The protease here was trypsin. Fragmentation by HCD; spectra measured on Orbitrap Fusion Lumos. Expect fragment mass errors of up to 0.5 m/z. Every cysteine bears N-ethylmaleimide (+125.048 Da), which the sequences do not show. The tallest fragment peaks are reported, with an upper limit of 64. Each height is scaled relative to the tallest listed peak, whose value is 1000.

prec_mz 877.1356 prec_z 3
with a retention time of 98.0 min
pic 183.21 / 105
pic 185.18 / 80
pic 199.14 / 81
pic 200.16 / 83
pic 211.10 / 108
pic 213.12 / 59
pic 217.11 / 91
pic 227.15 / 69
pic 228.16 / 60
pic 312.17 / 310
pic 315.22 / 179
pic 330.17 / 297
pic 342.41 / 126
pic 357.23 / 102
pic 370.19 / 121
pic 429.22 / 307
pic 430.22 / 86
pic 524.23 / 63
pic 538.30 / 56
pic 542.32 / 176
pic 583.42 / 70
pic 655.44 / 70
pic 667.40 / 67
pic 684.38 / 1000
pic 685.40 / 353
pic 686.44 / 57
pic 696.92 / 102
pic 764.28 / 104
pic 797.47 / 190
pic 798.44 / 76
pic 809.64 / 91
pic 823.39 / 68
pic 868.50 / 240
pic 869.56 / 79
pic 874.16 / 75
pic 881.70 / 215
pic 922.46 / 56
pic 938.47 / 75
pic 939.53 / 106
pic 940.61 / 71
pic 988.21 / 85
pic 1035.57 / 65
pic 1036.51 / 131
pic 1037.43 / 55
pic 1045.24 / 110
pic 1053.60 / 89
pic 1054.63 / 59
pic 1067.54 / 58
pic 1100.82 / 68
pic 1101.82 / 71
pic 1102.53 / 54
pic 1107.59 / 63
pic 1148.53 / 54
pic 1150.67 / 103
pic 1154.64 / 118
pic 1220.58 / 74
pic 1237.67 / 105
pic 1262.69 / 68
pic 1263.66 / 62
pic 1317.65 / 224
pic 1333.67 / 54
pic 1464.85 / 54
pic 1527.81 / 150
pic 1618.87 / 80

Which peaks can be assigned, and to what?
* 315.22 = y3 +PAK
* 684.38 = y7
* 797.47 = y8 +I
* 868.50 = y9 +A
* 939.53 = y10 +A
* 1053.60 = y11 +N
* 1618.87 = y16
* 874.16 = y17^2 +K
* 988.21 = y18^2 +C
* 1150.67 = y21^2 +VLL
* 217.11 = b2 +DT
* 330.17 = b3 +I
* 542.32 = b5 +VL
* 655.44 = b6 +L
* 1237.67 = b10
* 881.70 = b15^2
* 200.16 = y2-18
* 667.40 = y7-17
* 922.46 = y10-17
* 1036.51 = y11-17
* 199.14 = b2-18
* 312.17 = b3-18
* 524.23 = b5-18
* 1220.58 = b10-17
* 1317.65 = b11-17
* 429.22 = y4 or b4
* 696.92 = y14^2 or y19^3
* 685.40 = y7 13C
* 798.44 = y8 13C
* 869.56 = y9 13C
* 940.61 = y10 13C
* 1037.43 = y11-17 13C
* 1054.63 = y11 13C

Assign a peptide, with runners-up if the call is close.
DTIVLLCKPEPELNAAIPSANPAK
Probability correct: 99%

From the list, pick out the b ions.
b2, b3, b5, b6, b10 and b15.

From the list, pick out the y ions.
y3, y7, y8, y9, y10, y11, y16, y17, y18 and y21.

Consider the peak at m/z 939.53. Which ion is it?
You are looking at y10 at m/z 939.53, which corresponds to the last 10 residues (AAIPSANPAK), charge 1+.